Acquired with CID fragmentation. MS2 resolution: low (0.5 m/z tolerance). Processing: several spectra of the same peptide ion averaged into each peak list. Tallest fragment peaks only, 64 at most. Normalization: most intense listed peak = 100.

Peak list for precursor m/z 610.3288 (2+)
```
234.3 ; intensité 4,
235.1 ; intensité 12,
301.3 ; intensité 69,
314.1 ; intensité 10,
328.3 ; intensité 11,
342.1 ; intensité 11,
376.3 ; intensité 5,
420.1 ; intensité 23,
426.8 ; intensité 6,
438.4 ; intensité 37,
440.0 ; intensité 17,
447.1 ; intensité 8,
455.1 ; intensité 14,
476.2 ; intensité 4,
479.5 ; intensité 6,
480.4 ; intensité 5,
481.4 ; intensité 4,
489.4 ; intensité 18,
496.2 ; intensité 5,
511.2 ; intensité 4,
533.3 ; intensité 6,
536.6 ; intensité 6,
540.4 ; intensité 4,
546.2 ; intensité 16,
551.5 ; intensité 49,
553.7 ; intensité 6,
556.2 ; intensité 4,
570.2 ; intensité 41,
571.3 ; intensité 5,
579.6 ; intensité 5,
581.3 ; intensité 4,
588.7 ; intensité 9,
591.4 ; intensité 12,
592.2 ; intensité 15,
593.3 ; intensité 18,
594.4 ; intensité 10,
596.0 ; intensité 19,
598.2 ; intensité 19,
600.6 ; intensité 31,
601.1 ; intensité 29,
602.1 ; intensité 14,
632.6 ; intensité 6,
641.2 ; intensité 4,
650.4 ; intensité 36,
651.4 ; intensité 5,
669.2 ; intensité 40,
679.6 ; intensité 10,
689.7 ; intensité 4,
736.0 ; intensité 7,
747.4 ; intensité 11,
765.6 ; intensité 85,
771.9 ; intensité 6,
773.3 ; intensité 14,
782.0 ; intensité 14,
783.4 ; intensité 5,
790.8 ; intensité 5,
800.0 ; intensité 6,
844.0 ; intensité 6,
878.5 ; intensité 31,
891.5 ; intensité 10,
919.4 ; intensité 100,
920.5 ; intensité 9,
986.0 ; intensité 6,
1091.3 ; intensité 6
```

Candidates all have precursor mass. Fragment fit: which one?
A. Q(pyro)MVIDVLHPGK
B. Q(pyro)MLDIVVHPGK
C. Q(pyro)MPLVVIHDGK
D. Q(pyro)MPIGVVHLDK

Answer: A
b and y ion matches: 14 for A, 5 for B, 2 for C and 2 for D.

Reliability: 0.99
Peak identities: y3 at 301.3, y4 at 438.4, y5 at 551.5, y6 at 650.4, y7 at 765.6, y8 at 878.5, y8++ at 440.0, y9++ at 489.4, b3 at 342.1, b4 at 455.1, b5 at 570.2, b6 at 669.2, b8 at 919.4, y4-H2O at 420.1, y5-H2O at 533.3, y7-H2O at 747.4, a3 at 314.1, a8 at 891.5, b5 isotope at 571.3, b8 isotope at 920.5